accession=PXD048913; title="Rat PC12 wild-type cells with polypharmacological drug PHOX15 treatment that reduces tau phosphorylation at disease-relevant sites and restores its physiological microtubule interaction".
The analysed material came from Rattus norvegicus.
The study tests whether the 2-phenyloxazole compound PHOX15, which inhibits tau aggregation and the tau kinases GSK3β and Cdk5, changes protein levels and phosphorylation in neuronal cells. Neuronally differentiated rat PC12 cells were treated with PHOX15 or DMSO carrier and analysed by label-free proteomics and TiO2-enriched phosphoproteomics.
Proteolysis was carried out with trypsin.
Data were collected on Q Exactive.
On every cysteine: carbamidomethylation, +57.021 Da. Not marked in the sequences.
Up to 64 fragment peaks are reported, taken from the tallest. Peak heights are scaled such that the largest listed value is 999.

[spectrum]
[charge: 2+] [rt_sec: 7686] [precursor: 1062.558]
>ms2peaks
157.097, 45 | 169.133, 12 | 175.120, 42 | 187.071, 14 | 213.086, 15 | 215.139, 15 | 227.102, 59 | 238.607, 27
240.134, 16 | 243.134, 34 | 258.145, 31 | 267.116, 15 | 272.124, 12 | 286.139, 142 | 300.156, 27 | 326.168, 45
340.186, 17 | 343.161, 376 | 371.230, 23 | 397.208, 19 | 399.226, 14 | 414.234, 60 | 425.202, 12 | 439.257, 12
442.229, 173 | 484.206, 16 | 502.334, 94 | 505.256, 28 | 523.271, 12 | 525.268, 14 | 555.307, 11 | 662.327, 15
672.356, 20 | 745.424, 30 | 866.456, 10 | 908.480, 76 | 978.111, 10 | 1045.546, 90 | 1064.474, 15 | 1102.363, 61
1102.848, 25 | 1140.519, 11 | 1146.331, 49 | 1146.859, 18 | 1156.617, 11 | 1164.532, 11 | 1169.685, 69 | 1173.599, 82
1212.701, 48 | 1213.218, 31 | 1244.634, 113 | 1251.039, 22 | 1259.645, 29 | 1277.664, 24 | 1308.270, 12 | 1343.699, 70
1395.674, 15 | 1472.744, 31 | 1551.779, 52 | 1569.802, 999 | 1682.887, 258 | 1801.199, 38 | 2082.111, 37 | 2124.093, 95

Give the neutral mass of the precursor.
The expression (m/z − 1.00728) × 2 evaluates to 2123.101 Da.

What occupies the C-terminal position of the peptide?
It is arginine (R).

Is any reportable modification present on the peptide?
Yes, as follows: carbamylation on the N-terminus.

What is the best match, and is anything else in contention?
[Carbamyl]-LEGVLPEVAQHYQDTLIR
Match confidence: 0.90

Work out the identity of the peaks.
b1+ 157.097, y1+ 175.120, internal-EG 187.071, internal-TL 215.139, internal-PE 227.102, a2+ 258.145, b2+ 286.139, internal-EVA 300.156, internal-PEV 326.168, internal-LPE 340.186, b3+ 343.161, internal-PEVA 397.208, internal-EGVL 399.226, a4+ 414.234, internal-VLPE 439.257, b4+ 442.229, y4+ 502.334, internal-PEVAQ 525.268, b5+ 555.307, internal-PEVAQH 662.327, y11++ 672.356, y6+ 745.424, y7+ 908.480, y8+ 1045.546, y9+ 1173.599, y10+ 1244.634, y11+ 1343.699, y12+ 1472.744, y13-H2O+ 1551.779, y13+ 1569.802, y14+ 1682.887, precursor+ 2124.093

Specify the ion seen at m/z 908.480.
You are looking at y7+ at m/z 908.480, which corresponds to the last 7 residues (YQDTLIR), charge 1+.